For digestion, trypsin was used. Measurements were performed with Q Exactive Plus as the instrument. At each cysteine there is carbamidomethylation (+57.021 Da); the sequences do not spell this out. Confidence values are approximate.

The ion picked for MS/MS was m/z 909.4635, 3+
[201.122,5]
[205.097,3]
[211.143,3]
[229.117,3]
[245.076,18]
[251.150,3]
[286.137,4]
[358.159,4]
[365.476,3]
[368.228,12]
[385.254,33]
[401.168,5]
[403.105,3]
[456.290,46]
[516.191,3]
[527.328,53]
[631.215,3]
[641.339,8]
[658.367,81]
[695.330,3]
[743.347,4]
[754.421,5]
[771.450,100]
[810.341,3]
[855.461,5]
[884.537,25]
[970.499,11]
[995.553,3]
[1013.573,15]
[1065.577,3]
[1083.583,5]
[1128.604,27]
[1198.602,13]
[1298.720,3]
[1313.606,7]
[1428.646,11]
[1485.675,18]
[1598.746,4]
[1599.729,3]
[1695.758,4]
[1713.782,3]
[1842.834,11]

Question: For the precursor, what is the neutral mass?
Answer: It comes to 2725.369 Da, via (m/z − 1.00728) × 3.

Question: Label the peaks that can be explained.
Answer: y3+ +PLR = 385.254, y4+ +A = 456.290, y5+ +A = 527.328, y6+ +M = 658.367, y7+ +I = 771.450, y8+ +I = 884.537, y9+ +E = 1013.573, y10+ +D = 1128.604, y12+ +GL = 1298.720, b2+ +FG = 205.097, b6+ = 641.339, b7+ +L = 754.421, b8+ +T = 855.461, b9+ +D = 970.499, b10+ +L = 1083.583, b11+ +D = 1198.602, b13+ +DD = 1428.646, b14+ +G = 1485.675, b14++ = 743.347, b15+ +L = 1598.746, b16+ +D = 1713.782, b17+ +E = 1842.834, y3-NH3+ = 368.228, y9-H2O+ = 995.553, b10-H2O+ = 1065.577, b16-H2O+ = 1695.758, int(DL-CO) = 201.122, int(PL) = 211.143, int(DL) = 229.117, int(DE) = 245.076, int(LH) = 251.150, int(DGL) = 286.137, int(LDE) = 358.159, int(DDGL) = 401.168, int(DDDG) = 403.105

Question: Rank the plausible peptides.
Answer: FGSVLHLTDLDDDGLDEIIMAAPLR (very strong)

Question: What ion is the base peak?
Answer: m/z 771.450 represents y7+, namely the last 7 residues (IMAAPLR), charge 1+.

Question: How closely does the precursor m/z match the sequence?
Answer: From the calculated m/z, 909.4617, an error of +2.0 ppm follows.

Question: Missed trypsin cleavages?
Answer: Missed sites: 0.